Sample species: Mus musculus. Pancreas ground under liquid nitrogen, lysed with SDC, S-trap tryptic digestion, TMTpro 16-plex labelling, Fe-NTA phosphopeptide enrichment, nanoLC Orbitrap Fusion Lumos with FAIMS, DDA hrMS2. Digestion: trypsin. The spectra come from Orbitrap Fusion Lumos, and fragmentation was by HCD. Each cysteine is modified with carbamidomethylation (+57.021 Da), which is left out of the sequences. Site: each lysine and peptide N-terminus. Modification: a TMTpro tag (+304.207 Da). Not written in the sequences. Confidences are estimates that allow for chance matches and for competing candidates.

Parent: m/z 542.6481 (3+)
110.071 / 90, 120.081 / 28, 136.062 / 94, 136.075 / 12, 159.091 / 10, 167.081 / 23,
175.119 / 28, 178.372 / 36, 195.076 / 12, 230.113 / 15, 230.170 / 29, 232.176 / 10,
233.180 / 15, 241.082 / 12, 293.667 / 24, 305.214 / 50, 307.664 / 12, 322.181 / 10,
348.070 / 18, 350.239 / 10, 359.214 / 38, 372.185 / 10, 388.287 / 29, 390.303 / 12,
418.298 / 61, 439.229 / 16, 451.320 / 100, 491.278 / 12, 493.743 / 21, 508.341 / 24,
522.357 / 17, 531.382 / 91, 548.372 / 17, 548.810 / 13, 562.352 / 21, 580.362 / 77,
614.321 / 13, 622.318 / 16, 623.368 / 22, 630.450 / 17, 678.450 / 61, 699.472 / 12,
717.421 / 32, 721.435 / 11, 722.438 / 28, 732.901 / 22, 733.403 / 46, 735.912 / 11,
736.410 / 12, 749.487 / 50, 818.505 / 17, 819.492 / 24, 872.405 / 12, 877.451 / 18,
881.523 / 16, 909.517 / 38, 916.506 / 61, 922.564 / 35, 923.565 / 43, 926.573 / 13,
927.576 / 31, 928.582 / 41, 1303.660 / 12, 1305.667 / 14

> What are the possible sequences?
LIFACHEK (almost certain)

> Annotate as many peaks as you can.
451.320 [y(1)]; 531.382 [b(2)]; 110.071 [immonium H]; 580.362 [y(2)]; 418.298 [b(1)]; 678.450 [b(3)]; 749.487 [b(4)]; 305.214 [intact tag]; 359.214 [y(3)^2+]; 909.517 [b(5)]; 717.421 [y(3)]; 120.081 [immonium F]; 562.352 [y(2)-18]; 877.451 [y(4)]; 881.523 [a(5)]; 439.229 [y(4)^2+]; 390.303 [a(1)]

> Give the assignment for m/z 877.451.
m/z 877.451 = y(4); the last 4 residues (CHEK), charge 1+.

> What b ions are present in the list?
b1, b2, b3, b4 and b5.

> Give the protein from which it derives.
Protein S100-A9 (S100a9, P31725), residues 87 to 94.